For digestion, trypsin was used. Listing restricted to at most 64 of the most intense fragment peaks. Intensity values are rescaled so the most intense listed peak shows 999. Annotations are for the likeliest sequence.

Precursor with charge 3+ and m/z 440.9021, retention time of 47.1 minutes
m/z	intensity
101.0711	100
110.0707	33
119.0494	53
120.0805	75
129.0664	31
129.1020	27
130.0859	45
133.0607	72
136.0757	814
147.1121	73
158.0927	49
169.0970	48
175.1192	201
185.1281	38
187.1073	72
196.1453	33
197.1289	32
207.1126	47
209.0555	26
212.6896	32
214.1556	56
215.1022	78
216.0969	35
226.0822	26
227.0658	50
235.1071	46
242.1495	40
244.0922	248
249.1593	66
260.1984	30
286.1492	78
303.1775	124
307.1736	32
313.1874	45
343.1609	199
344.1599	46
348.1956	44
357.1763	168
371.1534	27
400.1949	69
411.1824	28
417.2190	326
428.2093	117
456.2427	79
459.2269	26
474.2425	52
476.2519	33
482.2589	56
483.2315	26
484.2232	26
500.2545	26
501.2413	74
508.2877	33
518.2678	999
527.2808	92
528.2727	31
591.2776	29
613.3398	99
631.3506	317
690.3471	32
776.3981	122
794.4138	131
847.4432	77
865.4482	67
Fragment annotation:
y1	175.12
y2	303.18
y3	417.22
y4	518.27
y5	631.35
y6	794.41
y7	865.45
b2	215.10
b3	343.16
b4	456.24
b5	527.28
b6	690.35
y1-17	158.09
y2-17	286.15
y3-17	400.19
y4-18	500.25
y4-17	501.24
y5-18	613.34
y5-18^2+	307.17
y6-18	776.40
y7-18	847.44
a2	187.11
int(LA)	185.13
int(AY-28)	207.11
int(QL-28)	214.16
int(TN)	216.10
int(AY)	235.11
int(QL)	242.15
int(DQ)	244.09
int(QLA)	313.19
int(DQL)	357.18
int(QLAY)	476.25
Q immonium	101.07
Y immonium	136.08
Candidate: VDQLAYLTNQR (prob. 0.99)
Modifications: none | Elemental formula: C57H93N17O19 | Calculated monoisotopic mass: 1319.6834 Da | Mass error: +0.8 ppm | Explained intensity: 80% | Bonds covered: 9 of 10 | Observed mass: 1319.684 Da | Stretches of unproven order: V1-D2